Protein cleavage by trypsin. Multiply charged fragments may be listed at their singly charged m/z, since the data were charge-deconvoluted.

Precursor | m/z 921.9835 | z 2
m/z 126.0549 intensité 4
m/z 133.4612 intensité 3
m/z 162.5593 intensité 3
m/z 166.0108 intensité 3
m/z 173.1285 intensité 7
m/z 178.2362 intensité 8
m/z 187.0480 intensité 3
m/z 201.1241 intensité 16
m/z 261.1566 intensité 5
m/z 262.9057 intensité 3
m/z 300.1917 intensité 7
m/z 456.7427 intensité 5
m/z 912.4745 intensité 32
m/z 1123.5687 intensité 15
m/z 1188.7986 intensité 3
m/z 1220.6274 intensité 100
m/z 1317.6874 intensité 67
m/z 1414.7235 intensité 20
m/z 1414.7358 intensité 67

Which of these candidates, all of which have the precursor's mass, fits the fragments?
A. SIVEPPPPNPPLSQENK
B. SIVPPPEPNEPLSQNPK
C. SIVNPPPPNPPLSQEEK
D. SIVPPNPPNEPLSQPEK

Option A: SIVEPPPPNPPLSQENK. Totals of matched b and y ions: 9 for A, 5 for B, 2 for C and 2 for D.

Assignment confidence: 99%
Identified fragments: 173.1285 is a2, 201.1241 is b2, 261.1566 is y2, 300.1917 is b3, 456.7427 is y8²⁺, 912.4745 is y8, 1123.5687 is y10, 1220.6274 is y11, 1317.6874 is y12, 1414.7358 is y13